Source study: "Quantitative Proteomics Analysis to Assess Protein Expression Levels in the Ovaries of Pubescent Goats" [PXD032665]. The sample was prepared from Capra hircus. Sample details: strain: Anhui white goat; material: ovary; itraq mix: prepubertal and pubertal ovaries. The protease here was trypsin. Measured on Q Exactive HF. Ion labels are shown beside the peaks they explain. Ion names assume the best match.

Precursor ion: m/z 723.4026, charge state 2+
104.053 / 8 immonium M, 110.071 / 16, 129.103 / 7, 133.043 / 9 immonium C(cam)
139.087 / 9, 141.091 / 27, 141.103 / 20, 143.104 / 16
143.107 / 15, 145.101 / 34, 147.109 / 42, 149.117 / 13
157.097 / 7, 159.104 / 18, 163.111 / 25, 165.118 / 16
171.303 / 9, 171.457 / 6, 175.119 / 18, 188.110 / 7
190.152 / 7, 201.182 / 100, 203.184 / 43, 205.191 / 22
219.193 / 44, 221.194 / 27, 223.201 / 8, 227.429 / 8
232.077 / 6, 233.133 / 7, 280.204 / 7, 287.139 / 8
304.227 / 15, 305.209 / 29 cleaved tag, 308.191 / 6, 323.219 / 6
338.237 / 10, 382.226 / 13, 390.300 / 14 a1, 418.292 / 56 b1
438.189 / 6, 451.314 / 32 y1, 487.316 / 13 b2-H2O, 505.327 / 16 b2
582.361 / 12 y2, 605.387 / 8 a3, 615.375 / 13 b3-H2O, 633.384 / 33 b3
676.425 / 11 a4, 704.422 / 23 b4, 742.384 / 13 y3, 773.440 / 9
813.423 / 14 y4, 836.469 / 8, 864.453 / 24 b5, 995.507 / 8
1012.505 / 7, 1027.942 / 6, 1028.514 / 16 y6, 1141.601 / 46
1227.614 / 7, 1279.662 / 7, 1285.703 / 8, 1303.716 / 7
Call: [iTRAQ8plex]-LSQAC[Carbamidomethyl]MK[iTRAQ8plex] (0.99)
Calculated monoisotopic mass: 1444.7992 Da
Precursor error: -5.9 ppm
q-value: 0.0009
Source protein: 3-hydroxyisobutyryl-CoA hydrolase (HIBCH, A0A452FTN3)
Protein positions: 332-338